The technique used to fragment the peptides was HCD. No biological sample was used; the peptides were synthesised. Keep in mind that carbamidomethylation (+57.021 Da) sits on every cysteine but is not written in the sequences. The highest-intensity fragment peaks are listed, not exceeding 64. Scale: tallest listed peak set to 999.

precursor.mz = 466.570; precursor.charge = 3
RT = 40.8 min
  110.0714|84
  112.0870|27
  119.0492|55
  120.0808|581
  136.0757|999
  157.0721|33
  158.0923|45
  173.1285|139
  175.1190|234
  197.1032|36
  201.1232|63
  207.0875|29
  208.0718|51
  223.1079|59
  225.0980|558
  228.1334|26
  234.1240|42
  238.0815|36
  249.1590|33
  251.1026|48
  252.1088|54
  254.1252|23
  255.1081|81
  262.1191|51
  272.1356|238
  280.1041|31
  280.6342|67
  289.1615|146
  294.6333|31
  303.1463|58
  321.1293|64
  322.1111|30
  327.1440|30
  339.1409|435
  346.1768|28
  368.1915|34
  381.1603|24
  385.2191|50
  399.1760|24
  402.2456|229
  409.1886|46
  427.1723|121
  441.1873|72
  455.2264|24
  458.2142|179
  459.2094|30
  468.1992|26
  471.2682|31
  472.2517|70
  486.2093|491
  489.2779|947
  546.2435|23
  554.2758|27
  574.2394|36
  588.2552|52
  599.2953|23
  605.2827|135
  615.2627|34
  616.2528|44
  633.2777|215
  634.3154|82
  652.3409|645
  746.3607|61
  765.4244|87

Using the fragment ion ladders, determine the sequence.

In neutral form, the 3+ precursor at m/z 466.570 has a mass of 1396.688 Da.

Take water plus a proton (19.018) as the start and read the y series from the C-terminus:
y1 175.1190: +156.1012 = R
y2 289.1615: +114.0425 = N
y3 402.2456: +113.0841 = L/I
y4 489.2779: +87.0323 = S
y5 652.3409: +163.0630 = Y
y6 765.4244: +113.0835 = L/I
From the last y ion to the intact peptide (MH+): 632.27 = unidentified residues

The b series is read from the N-terminus and starts from a proton (1.007):
b2 225.0980: +224.0907 = a gap, perhaps H + S
b3 339.1409: +114.0429 = N
b4 486.2093: +147.0684 = F
b5 633.2777: +147.0684 = F
b6 746.3607: +113.0830 = L/I

Combined: (224.0907 Da)NFFLYSLNR. These steps give only the mass of each gap. Mass does not tell L from I, so L stands for either.

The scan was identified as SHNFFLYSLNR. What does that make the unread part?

SH accounts for the 224.0907 gap (calc. 224.091).
The whole peptide comes to 1396.689 Da, against 1396.688 measured.

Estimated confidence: near certain, 99%
Interpreted peaks: [(110.0714, "immonium H"), (112.0870, "immonium R-17"), (120.0808, "immonium F"), (136.0757, "immonium Y"), (158.0923, "y1-17"), (173.1285, "internal SL-28"), (175.1190, "y1"), (197.1032, "a2"), (201.1232, "internal SL"), (207.0875, "b2-18"), (223.1079, "internal YS-28"), (225.0980, "b2"), (228.1334, "internal LN"), (234.1240, "internal NF-28"), (251.1026, "internal YS"), (252.1088, "internal HN"), (262.1191, "internal NF"), (272.1356, "y2-17"), (289.1615, "y2"), (321.1293, "b3-18"), (322.1111, "b3-17"), (339.1409, "b3"), (385.2191, "y3-17"), (399.1760, "internal HNF"), (402.2456, "y3"), (409.1886, "internal NFF"), (458.2142, "a4"), (468.1992, "b4-18"), (471.2682, "y4-18"), (472.2517, "y4-17"), (486.2093, "b4"), (489.2779, "y4"), (546.2435, "internal HNFF"), (605.2827, "a5"), (615.2627, "b5-18"), (616.2528, "b5-17"), (633.2777, "b5"), (652.3409, "y5"), (746.3607, "b6"), (765.4244, "y6")]